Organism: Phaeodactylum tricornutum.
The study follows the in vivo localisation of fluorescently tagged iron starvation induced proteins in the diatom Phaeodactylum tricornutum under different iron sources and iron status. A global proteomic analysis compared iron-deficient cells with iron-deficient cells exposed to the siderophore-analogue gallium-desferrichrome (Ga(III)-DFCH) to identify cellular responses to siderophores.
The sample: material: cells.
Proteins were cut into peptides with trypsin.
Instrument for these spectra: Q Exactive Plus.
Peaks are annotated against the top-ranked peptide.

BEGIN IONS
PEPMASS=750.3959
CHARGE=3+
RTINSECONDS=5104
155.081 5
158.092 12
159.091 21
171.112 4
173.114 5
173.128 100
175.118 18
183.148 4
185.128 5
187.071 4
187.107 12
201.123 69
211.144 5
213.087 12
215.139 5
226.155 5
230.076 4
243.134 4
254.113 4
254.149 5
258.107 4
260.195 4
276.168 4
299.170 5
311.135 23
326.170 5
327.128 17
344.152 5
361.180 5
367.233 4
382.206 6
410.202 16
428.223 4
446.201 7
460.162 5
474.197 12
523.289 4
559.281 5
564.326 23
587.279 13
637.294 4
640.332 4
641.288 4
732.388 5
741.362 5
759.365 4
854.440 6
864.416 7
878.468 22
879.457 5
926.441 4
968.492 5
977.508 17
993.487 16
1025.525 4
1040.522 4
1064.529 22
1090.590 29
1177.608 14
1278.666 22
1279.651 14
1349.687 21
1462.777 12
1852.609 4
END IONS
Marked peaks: 564.326 is y5 | 878.468 is y7 | 993.487 is y8 | 1064.529 is y9 | 1177.608 is y10 | 1278.666 is y11 | 1349.687 is y12 | 1462.777 is y13 | 968.492 is y17²⁺ | 201.123 is b2 | 640.332 is b6 | 173.128 is a2 | 183.148 is int. LP-CO | 185.128 is int. LA | 187.071 is int. AD | 211.144 is int. LP | 213.087 is int. PD | 215.139 is int. TL | 230.076 is int. DN | 326.170 is int. LPD | 327.128 is int. PDN | 474.197 is int. PDNF | 587.279 is int. PDNFL | 159.091 is immonium W
Ranking:
1. SILPDNFLATLADQWGGFRK | 99%
Modifications: none
Chemical formula: C104H157N27O29
Theoretical neutral mass: 2248.1641 Da
Bond coverage: 11 of 19
Neutral mass: 2248.166 Da
Order not fixed by the main ion series: S1-I2, P4-N6, Q14-W15, G16-K20